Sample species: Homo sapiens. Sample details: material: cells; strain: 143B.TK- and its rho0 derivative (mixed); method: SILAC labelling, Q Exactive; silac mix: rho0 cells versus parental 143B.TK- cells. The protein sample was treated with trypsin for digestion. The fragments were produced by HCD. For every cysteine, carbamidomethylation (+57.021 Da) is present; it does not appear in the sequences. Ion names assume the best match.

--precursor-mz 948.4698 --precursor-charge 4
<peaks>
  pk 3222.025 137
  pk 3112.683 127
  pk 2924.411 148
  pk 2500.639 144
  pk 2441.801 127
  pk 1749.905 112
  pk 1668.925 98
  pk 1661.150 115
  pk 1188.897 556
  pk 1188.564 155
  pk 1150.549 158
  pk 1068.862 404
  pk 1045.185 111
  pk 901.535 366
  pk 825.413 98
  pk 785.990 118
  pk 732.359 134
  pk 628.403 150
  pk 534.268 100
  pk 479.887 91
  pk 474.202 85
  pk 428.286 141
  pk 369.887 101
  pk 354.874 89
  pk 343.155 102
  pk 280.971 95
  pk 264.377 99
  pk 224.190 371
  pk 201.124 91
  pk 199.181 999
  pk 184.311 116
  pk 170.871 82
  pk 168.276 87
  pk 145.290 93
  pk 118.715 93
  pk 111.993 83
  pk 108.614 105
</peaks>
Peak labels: 428.29 -> y4+, 628.40 -> y6+ +SL, 901.54 -> y9+ +SSV, 1188.56 -> y32+++, 201.12 -> y2-NH3+, 199.18 -> a2+, 474.20 -> int LDNM, 1188.90 -> y32+++ isotope
Top candidate: LLDNMAEFFRPTEQDLQHGNSMNSLSSVSLPLAK selected as M+1, 0.45